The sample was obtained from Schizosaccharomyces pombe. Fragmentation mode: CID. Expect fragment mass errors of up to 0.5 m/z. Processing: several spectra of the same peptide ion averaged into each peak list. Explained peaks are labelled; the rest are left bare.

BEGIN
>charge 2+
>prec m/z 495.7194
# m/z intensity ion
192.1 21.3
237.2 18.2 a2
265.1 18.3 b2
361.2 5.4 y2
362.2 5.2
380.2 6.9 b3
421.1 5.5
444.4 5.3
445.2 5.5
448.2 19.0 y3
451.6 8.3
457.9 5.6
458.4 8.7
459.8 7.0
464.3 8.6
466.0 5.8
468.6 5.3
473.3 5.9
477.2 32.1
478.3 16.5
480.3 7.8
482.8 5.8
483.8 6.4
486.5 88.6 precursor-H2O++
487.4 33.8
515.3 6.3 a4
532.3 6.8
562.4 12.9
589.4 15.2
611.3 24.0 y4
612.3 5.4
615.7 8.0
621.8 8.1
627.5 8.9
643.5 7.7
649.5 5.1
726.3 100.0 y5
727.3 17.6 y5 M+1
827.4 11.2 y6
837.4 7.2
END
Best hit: YTDYSWR (confident)
Modifications: none; Molecular formula: C46H59N11O14; Monoisotopic mass: 989.4243 Da; Source protein: Zinc homeostasis factor 1 (zhf1, O13918); Protein positions: 256-262